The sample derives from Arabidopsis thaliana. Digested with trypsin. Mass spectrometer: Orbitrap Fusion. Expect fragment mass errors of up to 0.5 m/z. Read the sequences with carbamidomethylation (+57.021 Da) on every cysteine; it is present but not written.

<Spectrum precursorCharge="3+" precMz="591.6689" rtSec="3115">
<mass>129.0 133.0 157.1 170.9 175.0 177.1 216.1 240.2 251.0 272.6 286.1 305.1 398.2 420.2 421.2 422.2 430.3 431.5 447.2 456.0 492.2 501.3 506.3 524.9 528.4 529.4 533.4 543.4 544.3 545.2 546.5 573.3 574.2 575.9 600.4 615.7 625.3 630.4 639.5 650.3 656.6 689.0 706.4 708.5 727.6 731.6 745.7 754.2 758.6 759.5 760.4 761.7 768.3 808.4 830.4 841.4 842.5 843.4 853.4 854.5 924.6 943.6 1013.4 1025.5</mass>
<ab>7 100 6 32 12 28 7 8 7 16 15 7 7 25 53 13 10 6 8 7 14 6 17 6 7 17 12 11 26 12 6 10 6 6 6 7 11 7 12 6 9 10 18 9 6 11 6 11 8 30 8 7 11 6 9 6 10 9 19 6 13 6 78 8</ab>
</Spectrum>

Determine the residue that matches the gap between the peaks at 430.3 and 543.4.
Subtraction gives 113.1, which matches the residue mass of leucine or isoleucine (L/I) (113.1).

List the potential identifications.
1) RGIAMTEATDALIGLIK - 0.99

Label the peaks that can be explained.
y4 (430.3) | y5 (543.4) | y6 (656.6) | y7 (727.6) | y8 (842.5) | y9 (943.6) | b4 (398.2) | b5 (529.4) | b6 (630.4) | b7 (759.5) | b8 (830.4) | y6-17 (639.5) | b7 M+1 (760.4)

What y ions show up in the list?
y4, y5, y6, y7, y8 and y9.

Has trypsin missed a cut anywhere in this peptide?
Count: 1. Location: after R1.